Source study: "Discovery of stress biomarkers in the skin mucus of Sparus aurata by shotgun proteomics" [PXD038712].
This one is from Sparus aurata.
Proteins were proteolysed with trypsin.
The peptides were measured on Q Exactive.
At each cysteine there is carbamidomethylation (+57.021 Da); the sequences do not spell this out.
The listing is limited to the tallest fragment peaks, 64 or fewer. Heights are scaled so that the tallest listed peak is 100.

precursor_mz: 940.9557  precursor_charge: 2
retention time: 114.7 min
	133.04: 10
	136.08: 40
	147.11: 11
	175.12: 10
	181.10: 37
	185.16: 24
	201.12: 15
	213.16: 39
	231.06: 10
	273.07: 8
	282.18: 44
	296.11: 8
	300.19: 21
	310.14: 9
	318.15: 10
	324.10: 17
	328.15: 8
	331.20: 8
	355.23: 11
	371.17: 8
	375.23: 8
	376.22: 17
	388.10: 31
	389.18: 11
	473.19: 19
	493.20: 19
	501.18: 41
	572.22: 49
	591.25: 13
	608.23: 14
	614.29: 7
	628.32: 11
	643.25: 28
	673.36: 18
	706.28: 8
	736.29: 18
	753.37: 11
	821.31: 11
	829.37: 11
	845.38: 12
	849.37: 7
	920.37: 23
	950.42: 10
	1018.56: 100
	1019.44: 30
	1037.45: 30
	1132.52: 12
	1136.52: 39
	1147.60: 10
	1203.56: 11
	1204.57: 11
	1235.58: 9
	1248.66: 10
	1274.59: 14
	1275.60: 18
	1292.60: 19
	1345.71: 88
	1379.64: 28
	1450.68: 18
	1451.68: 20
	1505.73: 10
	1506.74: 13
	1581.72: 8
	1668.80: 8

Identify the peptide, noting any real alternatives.
LSVMASGVVSTIQDHYSS
Assignment confidence: 0.99

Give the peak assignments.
{"282.18": "b3-H2O", "136.08": "imm(Y)", "1136.52": "y10", "1037.45": "y9", "1019.44": "y9-H2O", "1379.64": "y13", "300.19": "b3", "1451.68": "y14 iso1", "1292.60": "y12", "493.20": "y4", "1275.60": "y12-H2O iso1", "1450.68": "y14", "736.29": "y6", "201.12": "b2", "1274.59": "y12-H2O", "608.23": "y5", "389.18": "internal SVMA", "950.42": "y8", "318.15": "internal SVM", "1235.58": "y11", "1581.72": "y15", "849.37": "y7"}
Probably co-isolated: VIYCPTEPGNYIVSIR/2 at m/z 940.98, with y1 175.12, b2 213.16, y3 375.23, b3 376.22, y9 1018.56, y10 1147.60, y11 1248.66, y12 1345.71, y13 1505.73, y14 1668.80